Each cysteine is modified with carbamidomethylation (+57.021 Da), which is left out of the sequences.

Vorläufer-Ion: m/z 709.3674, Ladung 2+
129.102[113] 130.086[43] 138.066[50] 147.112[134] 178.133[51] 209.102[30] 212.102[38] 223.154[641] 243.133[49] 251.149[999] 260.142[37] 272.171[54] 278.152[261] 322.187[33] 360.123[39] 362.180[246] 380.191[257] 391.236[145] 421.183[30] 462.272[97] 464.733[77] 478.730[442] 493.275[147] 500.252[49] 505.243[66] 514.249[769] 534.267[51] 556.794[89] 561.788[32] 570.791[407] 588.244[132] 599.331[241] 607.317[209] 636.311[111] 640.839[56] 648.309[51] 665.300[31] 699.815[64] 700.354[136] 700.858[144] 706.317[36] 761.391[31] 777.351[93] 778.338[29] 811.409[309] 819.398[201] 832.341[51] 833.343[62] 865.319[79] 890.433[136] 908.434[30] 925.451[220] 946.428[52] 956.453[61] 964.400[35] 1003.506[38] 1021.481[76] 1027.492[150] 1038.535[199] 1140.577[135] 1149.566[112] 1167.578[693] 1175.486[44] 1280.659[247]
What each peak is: 147.112 = y1, 278.152 = y2, 391.236 = y3, 462.272 = y4, 599.331 = y5, 811.409 = y7, 925.451 = y8, 1038.535 = y9, 1167.578 = y10, 1280.659 = y11, 640.839 = y11(2+), 251.149 = b2, 380.191 = b3, 493.275 = b4, 607.317 = b5, 819.398 = b7, 956.453 = b8, 478.730 = b8(2+), 1027.492 = b9, 514.249 = b9(2+), 1140.577 = b10, 570.791 = b10(2+), 636.311 = b11(2+), 129.102 = y1-H2O, 130.086 = y1-NH3, 260.142 = y2-H2O, 1149.566 = y10-H2O, 362.180 = b3-H2O, 505.243 = b9-H2O(2+), 561.788 = b10-H2O(2+), 223.154 = a2, 700.354 = parent-H2O(2+), 209.102 = internal HA, 212.102 = internal NP, 243.133 = internal LE, 322.187 = internal HAI, 421.183 = internal PDHA, 534.267 = internal PDHAI, 665.300 = internal PDHAIM, 700.858 = parent-H2O(2+) iso1
Top candidate: HLEINPDHAIMK
Est. probability: 99%
Mods: none; Intensity explained: 85%; Backbone bonds with an ion: 10 of 11; Protein: Heat shock protein 90 (hsp-90, Q18688); Position in protein: 603-614; Species: Caenorhabditis elegans; Neutral mass: 1416.720 Da

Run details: Sample source (organism): Caenorhabditis elegans. Experimental condition: material: embryos; treatment: heat stress (26 °C); extract: GFP-Trap immunoprecipitation. Enzyme used for proteolysis: trypsin. Instrument: Orbitrap Exploris 480; fragmentation: HCD.